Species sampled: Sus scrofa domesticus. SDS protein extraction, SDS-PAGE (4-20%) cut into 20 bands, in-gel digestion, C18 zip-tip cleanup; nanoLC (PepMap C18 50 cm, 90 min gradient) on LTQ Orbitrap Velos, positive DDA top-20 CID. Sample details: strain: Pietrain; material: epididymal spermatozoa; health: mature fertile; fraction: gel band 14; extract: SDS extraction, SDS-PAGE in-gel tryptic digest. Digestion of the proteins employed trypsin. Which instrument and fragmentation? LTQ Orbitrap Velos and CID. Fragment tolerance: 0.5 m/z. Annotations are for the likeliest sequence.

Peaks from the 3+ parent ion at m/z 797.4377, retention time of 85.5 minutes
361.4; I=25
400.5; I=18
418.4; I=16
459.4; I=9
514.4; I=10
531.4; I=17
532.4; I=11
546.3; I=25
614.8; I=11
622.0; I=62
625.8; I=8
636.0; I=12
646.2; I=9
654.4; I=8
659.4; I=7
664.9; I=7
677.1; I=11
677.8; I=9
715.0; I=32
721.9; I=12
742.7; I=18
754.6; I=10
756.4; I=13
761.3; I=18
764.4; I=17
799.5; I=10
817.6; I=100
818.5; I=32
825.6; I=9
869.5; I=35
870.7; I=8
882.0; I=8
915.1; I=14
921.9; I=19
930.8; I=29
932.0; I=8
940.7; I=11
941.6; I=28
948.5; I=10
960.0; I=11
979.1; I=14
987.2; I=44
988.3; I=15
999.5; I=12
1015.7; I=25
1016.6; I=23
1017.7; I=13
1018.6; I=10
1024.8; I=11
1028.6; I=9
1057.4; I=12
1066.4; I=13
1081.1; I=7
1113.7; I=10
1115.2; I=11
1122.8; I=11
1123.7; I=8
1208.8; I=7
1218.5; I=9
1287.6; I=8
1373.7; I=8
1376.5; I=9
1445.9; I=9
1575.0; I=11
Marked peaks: 361.4: y3+ | 418.4: y4+ | 531.4: y5+ | 659.4: y6+ | 817.6: y8+ | 459.4: b4+ | 546.3: b5+ | 756.4: b7+ | 869.5: b8+ | 940.7: b9+ | 622.0: b12++ | 1373.7: b13+ | 987.2: b19++ | 1015.7: b20++ | 1066.4: b21++ | 1122.8: b22++ | 799.5: y8-H2O+ | 1057.4: b21-H2O++ | 1113.7: b22-H2O++ | 514.4: y5-NH3+ or b10++ | 930.8: b18++ or y9+ | 818.5: y8+ M+1 | 870.7: b8+ M+1
Candidate sequences:
1. TPFISPLLASQSMSIGTQIGTLK - 0.99
Monoisotopic mass: 2389.2927 Da | Mass error: -0.6 ppm | Backbone bonds with an ion: 14 of 22 | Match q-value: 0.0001